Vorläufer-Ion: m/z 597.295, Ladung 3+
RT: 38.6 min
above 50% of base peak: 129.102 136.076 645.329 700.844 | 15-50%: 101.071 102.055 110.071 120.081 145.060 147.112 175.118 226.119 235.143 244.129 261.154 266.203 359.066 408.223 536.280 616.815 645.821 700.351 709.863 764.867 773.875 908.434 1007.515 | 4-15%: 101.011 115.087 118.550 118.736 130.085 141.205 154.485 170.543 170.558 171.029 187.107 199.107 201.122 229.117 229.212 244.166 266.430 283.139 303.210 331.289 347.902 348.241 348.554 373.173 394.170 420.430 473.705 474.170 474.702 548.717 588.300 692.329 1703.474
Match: SGVEQGPQVDKEQFNK
Posterior probability: 0.99
Chemical formula: C76H120N22O28; Bonds covered: 11 of 15; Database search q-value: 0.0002; Protein match: Aldehyde dehydrogenase domain-containing protein (AXG93_3825s1230, A0A176W9A7); Position in protein: 390-405; Precursor neutral mass: 1788.863 Da
Peak assignments:
101.07 → immonium Q
102.06 → immonium E
120.08 → immonium F
129.10 → y1-H2O
130.09 → y1-NH3
145.06 → b2
147.11 → y1
226.12 → b3-H2O
244.13 → b3
261.15 → y2
283.14 → int QGP
373.17 → b4
408.22 → y3
536.28 → y4
616.82 → y10 2+
645.33 → y11 2+
700.35 → y12-H2O 2+
700.84 → y12-NH3 2+
764.87 → y13-H2O 2+
773.88 → y13 2+
908.43 → y7
1007.52 → y8

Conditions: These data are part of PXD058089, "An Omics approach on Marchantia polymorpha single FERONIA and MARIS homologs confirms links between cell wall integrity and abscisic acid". The sample comes from Marchantia polymorpha. Experimental condition: run type: fraction series; material: thallus with rhizoids; pooled conditions: Tak-1, Tak-2, Mpfer-1, Mpmri-1; extract: strong cation exchange fractionation; fraction: SCX fraction 8. Proteins were subjected to digestion with trypsin. The instrument was Q Exactive Plus, and the fragmentation method was HCD.